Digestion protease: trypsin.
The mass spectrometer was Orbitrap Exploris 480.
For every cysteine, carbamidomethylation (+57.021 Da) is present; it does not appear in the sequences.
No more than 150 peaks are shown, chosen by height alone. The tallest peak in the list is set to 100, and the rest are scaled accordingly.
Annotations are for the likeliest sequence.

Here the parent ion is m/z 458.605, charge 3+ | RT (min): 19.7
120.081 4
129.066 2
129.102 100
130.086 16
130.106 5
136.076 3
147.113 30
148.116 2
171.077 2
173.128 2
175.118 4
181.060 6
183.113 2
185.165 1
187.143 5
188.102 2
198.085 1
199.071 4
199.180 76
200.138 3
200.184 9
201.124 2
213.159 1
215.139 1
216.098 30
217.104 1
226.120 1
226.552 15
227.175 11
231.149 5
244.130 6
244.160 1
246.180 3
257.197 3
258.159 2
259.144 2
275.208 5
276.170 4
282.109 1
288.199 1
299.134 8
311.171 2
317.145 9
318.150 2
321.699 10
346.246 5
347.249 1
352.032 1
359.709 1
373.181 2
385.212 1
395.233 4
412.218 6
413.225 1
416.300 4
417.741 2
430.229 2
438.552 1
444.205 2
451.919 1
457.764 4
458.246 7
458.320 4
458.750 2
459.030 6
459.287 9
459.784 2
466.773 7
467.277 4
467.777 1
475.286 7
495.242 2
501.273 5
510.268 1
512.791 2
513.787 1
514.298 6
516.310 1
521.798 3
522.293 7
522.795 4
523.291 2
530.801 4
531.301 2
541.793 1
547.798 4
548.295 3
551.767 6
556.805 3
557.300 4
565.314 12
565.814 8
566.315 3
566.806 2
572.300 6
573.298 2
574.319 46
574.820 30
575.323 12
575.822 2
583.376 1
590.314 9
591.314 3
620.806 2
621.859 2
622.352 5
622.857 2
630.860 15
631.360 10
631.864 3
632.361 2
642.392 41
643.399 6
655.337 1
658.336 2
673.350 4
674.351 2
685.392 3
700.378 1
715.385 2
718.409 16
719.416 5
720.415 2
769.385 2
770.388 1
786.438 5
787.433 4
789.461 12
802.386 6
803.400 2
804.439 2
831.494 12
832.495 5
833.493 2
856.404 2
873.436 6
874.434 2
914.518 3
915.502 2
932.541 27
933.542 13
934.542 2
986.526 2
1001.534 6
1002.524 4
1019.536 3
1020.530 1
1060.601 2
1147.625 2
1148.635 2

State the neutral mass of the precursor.
Subtract 1.00728 from the m/z and multiply the result by 3: 1372.793 Da.

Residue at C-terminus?
K = lysine.

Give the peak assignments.
147.113 y1 +K, 275.208 y2 +K, 346.246 y3 +A, 475.286 y4 +E, 590.314 y5 +D, 718.409 y6 +K, 359.709 y6^2, 831.494 y7 +I, 932.541 y8 +T, 466.773 y8^2, 1060.601 y9 +Q, 530.801 y9^2, 1147.625 y10 +S, 574.319 y10^2, 630.860 y11^2 +I, 227.175 b2 +LI, 129.102 y1-H2O, 130.086 y1-NH3, 257.197 y2-H2O, 572.300 y5-H2O, 521.798 y9-H2O^2, 522.293 y9-NH3^2, 565.314 y10-H2O^2, 621.859 y11-H2O^2, 622.352 y11-NH3^2, 541.793 b10-NH3^2, 199.180 a2, 173.128 IS-CO internal, 183.113 IS-H2O internal, 187.143 TI-CO internal, 188.102 SQ-CO internal, 198.085 SQ-H2O internal, 200.138 AK internal, 201.124 IS internal, 215.139 TI internal, 216.098 SQ internal, 244.130 KD internal, 299.134 SQT-H2O internal, 317.145 SQT internal, 430.229 ISQT internal, 444.205 KDEA internal, 130.106 y1-H2O iso1, 148.116 y1 iso1, 200.184 a2 iso1, 318.150 SQT internal iso1, 347.249 y3 iso1, 467.277 y8^2 iso1, 467.777 y8^2 iso2, 522.795 y9-NH3^2 iso1, 531.301 y9^2 iso1, 565.814 y10-H2O^2 iso1, 566.315 y10-H2O^2 iso2, 573.298 y5-H2O iso1, 574.820 y10^2 iso1, 575.323 y10^2 iso2, 575.822 y10^2 iso3, 591.314 y5 iso1, 622.857 y11-NH3^2 iso1, 631.360 y11^2 iso1, 631.864 y11^2 iso2, 632.361 y11^2 iso3, 719.416 y6 iso1, 720.415 y6 iso2, 832.495 y7 iso1, 833.493 y7 iso2, 933.542 y8 iso1, 934.542 y8 iso2, 1148.635 y10 iso1

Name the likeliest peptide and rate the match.
LISQTIKDEAKK (confidence 0.99)

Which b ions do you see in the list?
b2.

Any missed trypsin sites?
The missed-cleavage count is 2, with no cut after K7 and K11.

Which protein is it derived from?
Phosphate acyltransferase (plsX, H9UCB5), residues 244 to 255.